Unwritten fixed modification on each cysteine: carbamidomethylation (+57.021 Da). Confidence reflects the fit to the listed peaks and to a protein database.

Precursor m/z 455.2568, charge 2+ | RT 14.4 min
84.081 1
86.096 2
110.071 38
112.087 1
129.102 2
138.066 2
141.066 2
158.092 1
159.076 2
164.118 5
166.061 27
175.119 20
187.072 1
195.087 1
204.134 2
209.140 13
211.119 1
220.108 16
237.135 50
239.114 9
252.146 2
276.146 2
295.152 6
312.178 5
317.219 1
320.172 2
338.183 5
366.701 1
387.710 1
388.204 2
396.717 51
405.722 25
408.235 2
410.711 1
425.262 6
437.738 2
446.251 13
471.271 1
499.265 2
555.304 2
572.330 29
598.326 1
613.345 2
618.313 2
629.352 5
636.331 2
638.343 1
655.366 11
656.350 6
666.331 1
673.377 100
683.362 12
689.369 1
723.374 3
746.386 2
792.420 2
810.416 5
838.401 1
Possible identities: {"VHTFIHR": "secure, 99%"}
Modified residues: none
Precursor error: +1.1 ppm
Matched intensity: 78%
Bond coverage: 6 of 6
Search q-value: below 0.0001
Protein's organism: Toxoplasma gondii
Stretches of unproven order: none
Identified fragments: y1 175.119; y2 312.178; y3 425.262; y4 572.330; y5 673.377; y6^2 405.722; b2 237.135; b3 338.183; y1-NH3 158.092; y2-NH3 295.152; y3-NH3 408.235; y4-NH3 555.304; y5-H2O 655.366; y5-NH3 656.350; y6-H2O 792.420; y6-H2O^2 396.717; b3-H2O 320.172; a2 209.140; precursor-H2O^2 446.251; internal HT-CO 211.119; internal HT 239.114; internal HTFI 499.265; L/I immonium 86.096; H immonium 110.071; R-NH3 immonium 112.087

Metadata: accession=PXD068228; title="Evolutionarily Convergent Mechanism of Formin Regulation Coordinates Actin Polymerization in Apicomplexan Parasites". Taxonomy: Toxoplasma gondii ME49. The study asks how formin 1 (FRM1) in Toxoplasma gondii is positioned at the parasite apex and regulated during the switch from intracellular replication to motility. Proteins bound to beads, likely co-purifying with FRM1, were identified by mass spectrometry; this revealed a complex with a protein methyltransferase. Recorded for this sample: strain: ME49; extract: in-gel tryptic digest. Digestion enzyme: trypsin. The measurements were made on Orbitrap Eclipse.